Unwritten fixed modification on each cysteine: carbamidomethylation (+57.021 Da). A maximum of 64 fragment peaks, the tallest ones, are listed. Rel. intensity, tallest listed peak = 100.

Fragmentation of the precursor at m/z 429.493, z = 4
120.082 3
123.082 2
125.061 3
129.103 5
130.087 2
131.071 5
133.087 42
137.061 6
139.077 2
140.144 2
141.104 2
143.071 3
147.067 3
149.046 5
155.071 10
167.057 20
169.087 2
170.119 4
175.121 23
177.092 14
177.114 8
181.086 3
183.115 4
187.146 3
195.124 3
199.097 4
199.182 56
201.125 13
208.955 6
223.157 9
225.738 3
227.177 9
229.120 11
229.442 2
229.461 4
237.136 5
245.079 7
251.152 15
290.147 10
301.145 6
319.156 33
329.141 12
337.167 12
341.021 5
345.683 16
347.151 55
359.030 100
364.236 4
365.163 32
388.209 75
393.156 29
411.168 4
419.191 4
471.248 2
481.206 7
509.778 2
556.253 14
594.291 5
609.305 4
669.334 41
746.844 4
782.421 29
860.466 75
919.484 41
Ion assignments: 175.121 [y1 +R], 290.147 [y2 +D], 419.191 [y3 +E], 556.253 [y4 +H], 669.334 [y5 +L], 782.421 [y6 +L], 919.484 [y7 +H], 509.778 [y8^2 +V], 227.177 [b2 +LL], 199.182 [a2], 364.236 [internal HLL], 471.248 [internal ILDE], 481.206 [internal DEVH]
Best candidate: LLILDEVHLLHEDR
Conf.: very strong, 99%
Lower-ranked matches: none found
Modifications: none; Chemical formula: C77H127N21O23; Monoisotopic mass: 1713.9414 Da; Intensity explained: 26%; Cleavages seen: 9 of 13; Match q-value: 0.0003; Protein match: Activating signal cointegrator 1 complex subunit 3 (ASCC3, Q8N3C0); Species: Homo sapiens

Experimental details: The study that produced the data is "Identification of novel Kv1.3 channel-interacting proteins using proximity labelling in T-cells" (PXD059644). Source species: Homo sapiens. Proximity-labelling proteomics to find proteins interacting with the Kv1.3 potassium channel in Jurkat T cells. TurboID was fused to the N or C terminus of Kv1.3, or to a C-terminal fusion lacking the PDZ-binding motif, and stably expressed. Biotinylated proteins (streptavidin pull-down) and whole-cell proteomes were compared with untransduced control cells (n=3 per group). Conditions of this sample: strain: Jurkat clone E6-1; material: cells; medium: RPMI-1640 with 10% FBS. Proteins were subjected to digestion with trypsin. The mass spectrometer was Q Exactive. Charge deconvolution was applied to those fragments whose charge was readable.